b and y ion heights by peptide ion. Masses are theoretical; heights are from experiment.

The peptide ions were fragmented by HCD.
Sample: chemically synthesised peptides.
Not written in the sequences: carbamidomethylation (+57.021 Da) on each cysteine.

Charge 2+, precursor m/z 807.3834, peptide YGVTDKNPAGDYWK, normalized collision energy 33
> [836.3937,10000] <y7>
> [950.4366,4199] <y8>
> [221.0921,4099] <b2>
> [333.1921,3501] <y2>
> [778.3730,2700] <b7>
> [147.1128,2600] <y1>
> [496.2554,2500] <y3>
> [668.3038,2200] <y5>
> [1294.6062,2200] <y11>
> [1078.5316,1700] <y9>
> [1193.5586,1700] <y10>
> [320.1605,1500] <b3>
> [647.8068,1500] <y11^2+>
> [1118.5112,1500] <b11>
> [536.2351,1300] <b5>
> [725.8517,1200] <y13^2+>
> [1281.5746,1200] <b12>
> [421.2082,900] <b4>
> [664.3301,900] <b6>
> [739.3409,800] <y6>
> [611.2824,700] <y4>
> [697.3409,700] <y12^2+>
> [539.7695,500] <y9^2+>
> [559.7593,500] <b11^2+>
> [597.2829,400] <y10^2+>
> [946.4629,400] <b9>
> [1003.4843,300] <b10>
> [641.2910,100] <b12^2+>
> [875.4258,100] <b8>
> [1393.6747,100] <y12>

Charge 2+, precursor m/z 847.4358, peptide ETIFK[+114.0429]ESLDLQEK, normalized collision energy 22
> [961.4836,10000] <y8>
> [675.8486,8901] <y10^2+>
> [732.3907,6602] <y11^2+>
> [832.4411,6201] <y7>
> [1203.6216,5200] <y9>
> [1350.6899,4399] <y10>
> [632.3250,4199] <y5>
> [517.2980,3101] <y4>
> [404.2140,2200] <y3>
> [782.9145,2100] <y12^2+>
> [276.1554,1801] <y2>
> [344.1816,1801] <b3>
> [733.3879,1801] <b5>
> [862.4305,1700] <b6>
> [147.1128,1500] <y1>
> [745.4091,1400] <y6>
> [491.2500,1100] <b4>
> [1177.5735,1100] <b9>

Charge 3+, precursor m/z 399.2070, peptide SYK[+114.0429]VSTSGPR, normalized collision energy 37
> [416.2252,10000] <y4>
> [604.3049,7700] <y6>
> [329.1932,5000] <y3>
> [517.2729,4500] <y5>
> [493.2405,3999] <b3>
> [175.1190,2900] <y1>
> [272.1717,2400] <y2>
> [703.3734,2100] <y7>
> [251.1026,1000] <b2>
> [592.3090,400] <b4>
> [136.5895,200] <y2^2+>

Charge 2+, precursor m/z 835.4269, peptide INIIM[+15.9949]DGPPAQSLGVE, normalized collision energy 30
> [341.2183,10000] <b3>
> [228.1343,7700] <b2>
> [148.0604,6299] <y1>
> [897.4677,3601] <y9>
> [247.1288,2900] <y2>
> [773.3862,2900] <b7>
> [601.3378,2700] <b5>
> [1038.5288,2700] <b10>
> [454.3024,2500] <b4>
> [1166.5874,1801] <b11>
> [716.3647,1700] <b6>
> [304.1503,1600] <y3>
> [870.4390,1600] <b8>
> [1253.6195,1600] <b12>
> [417.2344,1000] <y4>
> [504.2664,900] <y5>

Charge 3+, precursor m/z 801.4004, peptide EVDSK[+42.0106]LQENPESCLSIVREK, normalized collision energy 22
> [901.4593,10000] <y15^2+>
> [844.9172,8799] <y14^2+>
> [1087.5415,5098] <y18^2+>
> [780.8879,4399] <y13^2+>
> [986.5120,2500] <y16^2+>
> [716.3666,2400] <y12^2+>
> [1030.0281,1899] <y17^2+>
> [659.3452,1700] <y11^2+>
> [229.1183,900] <b2>
> [714.3668,600] <b6>
> [546.2975,500] <y9^2+>
> [147.1128,400] <y1>
> [601.2828,400] <b5>
> [344.1452,100] <b3>
> [366.2242,100] <y6^2+>
> [432.2565,100] <y3>
> [731.4410,100] <y6>
> [842.4254,100] <b7>
> [1085.5110,100] <b9>
> [1317.6831,100] <y11>

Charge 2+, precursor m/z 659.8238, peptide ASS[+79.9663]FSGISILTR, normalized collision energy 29
> [589.3668,10000] <y5>
> [846.5043,8198] <y8>
> [759.4723,7300] <y7>
> [389.2507,2600] <y3>
> [993.5728,2300] <y9>
> [702.4509,2100] <y6>
> [502.3347,1400] <y4>
> [276.1666,1200] <y2>
> [326.0748,1100] <b3>
> [159.0764,1000] <b2>
> [175.1190,700] <y1>
> [560.1752,300] <b5>
> [1160.5712,300] <y10>

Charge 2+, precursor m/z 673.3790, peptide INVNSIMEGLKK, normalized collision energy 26
> [228.1343,10000] <b2>
> [1019.5554,8462] <y9>
> [616.8370,6152] <y11^2+>
> [1118.6238,5386] <y10>
> [559.8156,4614] <y10^2+>
> [905.5125,4614] <y8>
> [705.3964,3845] <y6>
> [327.2027,2307] <b3>
> [818.4804,2307] <y7>
> [147.1128,1538] <y1>
> [445.3133,1538] <y4>
> [510.2813,1538] <y9^2+>
> [1071.5503,1538] <b10>
> [1232.6667,1538] <y11>
> [275.2078,769] <y2>
> [441.2456,769] <b4>
> [574.3559,769] <y5>

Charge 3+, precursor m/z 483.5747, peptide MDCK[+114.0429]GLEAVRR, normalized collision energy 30
> [659.3383,10000] <y10^2+>
> [601.8248,6001] <y9^2+>
> [400.7405,2700] <y7^2+>
> [521.8094,1600] <y8^2+>
> [247.0747,800] <b2>
> [175.1190,700] <y1>
> [251.1664,400] <y4^2+>
> [407.1053,200] <b3>
> [501.3256,200] <y4>
> [372.2298,100] <y6^2+>

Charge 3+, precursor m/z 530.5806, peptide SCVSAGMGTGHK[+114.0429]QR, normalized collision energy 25
> [622.3016,10000] <y11^2+>
> [671.8359,10000] <y12^2+>
> [248.0699,3701] <b2>
> [543.2671,1899] <y9^2+>
> [578.7856,1899] <y10^2+>
> [347.1384,800] <b3>
> [449.2361,300] <y7^2+>
> [514.7563,300] <y8^2+>
> [434.1704,200] <b4>
> [739.3958,200] <y5>
> [897.4650,200] <y7>
> [303.1775,100] <y2>
> [545.3154,100] <y3>
> [682.3743,100] <y4>
> [751.8512,100] <y13^2+>

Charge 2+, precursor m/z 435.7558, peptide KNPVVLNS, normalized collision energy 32
> [538.3348,10000] <b5>
> [439.2664,4600] <b4>
> [220.0928,3701] <y2>
> [651.4188,3501] <b6>
> [106.0499,3101] <y1>
> [243.1452,2500] <b2>
> [340.1979,800] <b3>
> [333.1768,400] <y3>
> [765.4617,300] <b7>
> [220.1368,200] <b4^2+>